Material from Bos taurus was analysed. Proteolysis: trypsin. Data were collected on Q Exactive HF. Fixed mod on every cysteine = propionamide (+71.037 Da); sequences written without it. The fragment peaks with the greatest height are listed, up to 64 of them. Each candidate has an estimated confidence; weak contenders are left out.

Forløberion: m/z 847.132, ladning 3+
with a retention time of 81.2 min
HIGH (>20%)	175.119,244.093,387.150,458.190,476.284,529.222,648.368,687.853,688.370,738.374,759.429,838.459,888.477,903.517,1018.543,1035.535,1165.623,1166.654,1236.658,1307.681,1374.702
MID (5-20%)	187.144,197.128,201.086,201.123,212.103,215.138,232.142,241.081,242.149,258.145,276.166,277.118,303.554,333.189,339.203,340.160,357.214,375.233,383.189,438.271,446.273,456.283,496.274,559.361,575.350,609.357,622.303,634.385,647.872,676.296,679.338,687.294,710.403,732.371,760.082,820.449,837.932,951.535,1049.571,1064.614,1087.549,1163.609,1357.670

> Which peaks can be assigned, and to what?
175.119 [y1+] | 232.142 [y2+] | 333.189 [y3+] | 446.273 [y4+] | 559.361 [y5+] | 759.429 [y7+] | 888.477 [y8+] | 1035.535 [y9+] | 1163.609 [y10+] | 1374.702 [y12+] | 687.853 [y12++] | 738.374 [y13++] | 258.145 [b2+] | 357.214 [b3+] | 456.283 [b4+] | 838.459 [b8+] | 951.535 [b9+] | 476.284 [b9++] | 1357.670 [y12-NH3+] | 679.338 [y12-NH3++] | 339.203 [b3-H2O+] | 438.271 [b4-H2O+] | 634.385 [b6-H2O+] | 820.449 [b8-H2O+] | 340.160 [internal PNQ] | 496.274 [internal PVADI] | 609.357 [internal PVADII]

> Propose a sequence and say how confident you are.
EKVVPVADIITPNQFEAELLTGR [99%]

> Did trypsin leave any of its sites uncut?
1 (after K2).

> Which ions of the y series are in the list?
y1, y2, y3, y4, y5, y7, y8, y9, y10, y12 and y13.

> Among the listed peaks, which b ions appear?
b2, b3, b4, b8 and b9.